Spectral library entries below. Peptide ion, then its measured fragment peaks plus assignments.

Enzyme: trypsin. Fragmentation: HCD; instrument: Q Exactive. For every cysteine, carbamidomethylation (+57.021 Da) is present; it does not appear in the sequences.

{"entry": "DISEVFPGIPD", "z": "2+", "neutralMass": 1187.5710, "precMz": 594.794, "moz": [84.045,84.081,86.097,87.056,88.040,91.058,91.984,101.071,102.055,104.053,104.107,110.072,115.087,116.071,120.081,129.102,130.065,130.086,136.076,143.118,147.113,155.081,157.097,159.092,166.086,169.134,171.113,173.128,175.119,183.113,183.149,184.073,185.165,187.144,189.087,197.128,199.072,199.181,201.123,211.144,213.087,217.082,217.136,227.175,229.118,231.098,240.171,245.129,268.166,296.124,298.140,302.150,312.155,314.135,316.150,383.192,387.239,413.264,415.234,427.182,445.190,498.258,534.305,544.261], "RelativeIntensity": [5,5,52,2,1,1,2,2,3,6,2,6,1,1,21,7,3,2,9,2,3,7,2,7,6,2,1,7,3,2,2,3,2,2,1,1,2,3,24,1,3,8,2,2,10,100,5,2,5,1,5,4,1,2,8,6,4,2,2,4,3,2,1,3], "assignment": ["immonium E-H2O","","immonium L/I","","a1","","","","immonium E","","","","","","immonium F","","","","","internal GI-CO","","internal PG","","","","","internal GI","","","","internal IP-CO","","","","internal SE-CO","","internal SE-H2O","","a2","internal IP","y2-H2O","internal SE","internal FP-CO","","b2","y2","","internal FP","internal PGI","","b3-H2O","internal FPG","","","b3","y4-H2O","","","internal FPGI","b4-H2O","b4","y5","","b5"]}
Estimated probability: 0.98

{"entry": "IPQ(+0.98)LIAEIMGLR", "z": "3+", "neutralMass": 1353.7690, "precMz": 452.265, "moz": [102.055,104.053,112.087,115.087,116.071,120.081,129.066,130.050,136.076,143.118,156.048,158.092,169.134,171.113,175.119,183.149,184.073,185.129,189.069,189.106,197.128,199.108,201.087,211.144,214.635,215.139,217.137,226.119,227.103,227.175,238.636,243.134,244.129,271.177,288.203,298.212,302.153,310.187,312.191,314.171,328.198,338.207,339.202,340.187,345.224,411.224,425.276,427.254,442.211,458.254,459.237,476.265,496.313,524.308,538.360,540.266,566.355,589.349,637.392,653.351,718.390,738.437,766.434,789.429], "RelativeIntensity": [34,49,5,6,6,8,3,4,4,11,3,18,9,8,50,6,8,3,7,3,6,7,10,9,4,6,9,3,37,3,8,6,3,5,5,3,6,8,3,7,12,2,5,61,100,6,16,5,2,2,8,98,5,16,7,4,10,23,10,14,5,3,13,3], "assignment": ["immonium E","immonium M","immonium R-NH3","","","","","","","internal GL-CO","","y1-NH3","","internal GL","y1","a2","","internal IA","internal MG","","","internal PQ(+0.98)-CO","internal AE","b2","","internal Q(+0.98)L-CO","","","internal PQ(+0.98)","internal LI","y4++","internal Q(+0.98)L","","y2-NH3","y2","internal LIA","internal IMG","","a3","internal IAE","y3-NH3","","y9+++","b3","y3","","","internal Q(+0.98)LIA","","y4-H2O","y4-NH3","y4","","internal PQ(+0.98)LIA","a5","","b5","y5","b6","internal PQ(+0.98)LIAE","y6","a7","b7","y7"]}
Estimated probability: 0.98

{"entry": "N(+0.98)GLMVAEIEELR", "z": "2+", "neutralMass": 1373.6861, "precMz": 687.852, "moz": [101.072,102.056,104.053,110.072,116.071,116.158,120.081,127.050,129.102,131.343,143.118,145.061,153.055,158.093,158.100,169.134,172.115,173.056,175.119,203.121,206.172,215.139,217.137,227.103,231.115,240.134,241.118,243.134,245.132,258.145,286.140,288.203,296.062,302.153,303.952,312.517,324.156,340.187,341.182,379.902,417.181,417.245,498.568,509.735,546.289,595.373,659.372,778.201,859.455,958.518,1023.359,1086.445,1192.849,1300.199,1304.139], "RelativeIntensity": [4,8,100,21,8,4,25,9,8,3,6,7,4,22,8,20,7,24,46,42,4,10,7,5,6,14,16,7,18,67,94,40,4,5,4,4,6,8,18,5,24,5,4,4,7,5,16,5,36,19,5,5,5,5,5], "assignment": ["","immonium E","immonium M","","","","","","","","","a2","","y1-NH3","","","","b2","y1","internal MV-CO","","internal EI-CO","internal LM-CO","","internal MV","","","internal EI","internal LM","a3","b3","y2","","internal GLM","","","","","","","b4","y3","","","y4","","y5","","y7","y8","","","","",""]}
Estimated probability: 0.98

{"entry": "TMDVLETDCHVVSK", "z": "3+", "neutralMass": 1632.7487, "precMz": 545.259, "moz": [113.071,120.081,127.087,129.066,129.102,130.086,133.043,136.076,139.087,142.086,147.113,155.118,157.097,167.082,169.097,171.077,171.113,173.129,175.119,184.108,185.092,185.165,186.087,187.108,189.087,197.129,203.122,205.101,213.160,215.103,215.139,216.134,217.082,233.096,233.128,234.145,237.134,240.135,242.150,243.134,244.165,247.075,257.161,258.145,260.197,261.124,275.172,328.187,330.131,332.161,333.213,348.122,371.229,425.223,432.282,493.193,589.319,590.247,613.241,752.384,849.435,945.447,1213.572,1494.249], "RelativeIntensity": [10,10,4,2,33,12,1,13,4,4,23,2,100,5,2,4,2,2,5,2,2,8,1,41,1,5,2,54,4,27,34,4,2,13,10,18,1,1,1,16,2,4,1,4,6,4,2,2,1,2,4,9,2,2,3,1,4,4,1,4,5,3,1,1], "assignment": ["","","","","y1-H2O","y1-NH3","immonium C(cam)","","","","y1","","","","","","","","","","","","","","","","","a2","","","","y2-H2O","","b2","","y2","","","","","","","","","","","","internal DVL","","","y3","b3","","","y4","","","","","","","y8","",""]}
Estimated probability: 0.99

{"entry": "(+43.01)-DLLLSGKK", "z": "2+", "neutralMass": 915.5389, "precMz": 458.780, "moz": [70.066,72.081,83.061,84.045,84.081,86.097,88.040,91.986,101.071,104.053,110.072,120.081,129.102,130.086,131.045,136.076,147.113,157.134,158.093,159.040,166.087,175.119,181.061,185.129,186.124,198.087,199.181,201.123,217.137,226.082,226.119,227.067,227.103,227.176,229.118,244.093,244.129,245.125,262.151,272.124,273.155,297.119,297.616,298.103,323.219,332.230,375.235,383.191,385.208,411.187,419.261,449.261,488.320,532.345,601.404,645.431,672.440], "RelativeIntensity": [2,2,3,8,3,100,4,2,8,6,5,4,15,2,5,4,4,7,2,5,2,7,2,4,7,5,5,10,2,5,3,2,1,4,4,2,2,2,6,15,3,3,1,2,1,2,8,1,2,2,6,6,7,7,2,3,2], "assignment": ["","","","","immonium K-NH3","immonium L/I","immonium D","","","","","","y1-H2O","y1-NH3","a1","","y1","","","b1","","","","","internal GK","","internal LL-CO","internal LS","","","","","","internal LL","","","a2","","","b2","internal SGK","","","","y6++","y3","","","b3","","y4","","","y5","","y6",""]}
Estimated probability: 0.85